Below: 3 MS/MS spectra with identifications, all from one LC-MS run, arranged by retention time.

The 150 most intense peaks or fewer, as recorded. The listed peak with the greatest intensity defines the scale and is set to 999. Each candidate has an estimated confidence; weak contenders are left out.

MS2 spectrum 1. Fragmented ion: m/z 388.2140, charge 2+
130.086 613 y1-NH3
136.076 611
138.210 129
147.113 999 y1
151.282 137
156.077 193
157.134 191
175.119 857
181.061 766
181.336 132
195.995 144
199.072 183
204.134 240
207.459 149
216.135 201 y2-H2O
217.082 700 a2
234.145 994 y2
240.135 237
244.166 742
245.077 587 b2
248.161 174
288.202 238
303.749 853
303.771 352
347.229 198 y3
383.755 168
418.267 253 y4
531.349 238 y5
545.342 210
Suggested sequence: DELAISK
Confidence in the match: 0.98
Also possible: none in contention

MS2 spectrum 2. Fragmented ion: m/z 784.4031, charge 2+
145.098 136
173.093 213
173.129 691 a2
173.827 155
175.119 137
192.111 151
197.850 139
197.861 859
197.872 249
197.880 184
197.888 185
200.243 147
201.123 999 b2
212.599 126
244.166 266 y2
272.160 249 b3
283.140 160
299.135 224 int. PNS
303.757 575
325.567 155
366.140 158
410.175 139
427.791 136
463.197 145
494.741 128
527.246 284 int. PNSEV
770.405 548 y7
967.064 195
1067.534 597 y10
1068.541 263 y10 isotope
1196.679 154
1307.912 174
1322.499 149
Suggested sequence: SLATQPAEPNSEVPK
Confidence in the match: 0.90
Also possible: none in contention

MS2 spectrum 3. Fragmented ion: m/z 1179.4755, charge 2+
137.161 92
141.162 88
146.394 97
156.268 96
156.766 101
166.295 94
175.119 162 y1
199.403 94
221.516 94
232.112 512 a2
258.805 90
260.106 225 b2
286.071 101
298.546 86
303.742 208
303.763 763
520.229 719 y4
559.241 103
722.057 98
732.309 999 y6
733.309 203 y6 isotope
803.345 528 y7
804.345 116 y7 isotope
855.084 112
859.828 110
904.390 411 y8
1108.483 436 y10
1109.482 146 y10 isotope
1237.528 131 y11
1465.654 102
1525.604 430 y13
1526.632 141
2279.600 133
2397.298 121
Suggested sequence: C(cam)VDGQC(cam)IC(cam)QEGFTAPDC(cam)GQR
Confidence in the match: 0.90
Also possible: none in contention

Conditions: The biological material was derived from Equus caballus. The sample: material: dental pulp of cheek tooth; extract: guanidine hydrochloride extract. Protease used: trypsin. The mass spectrometer used for acquisition was Q Exactive HF.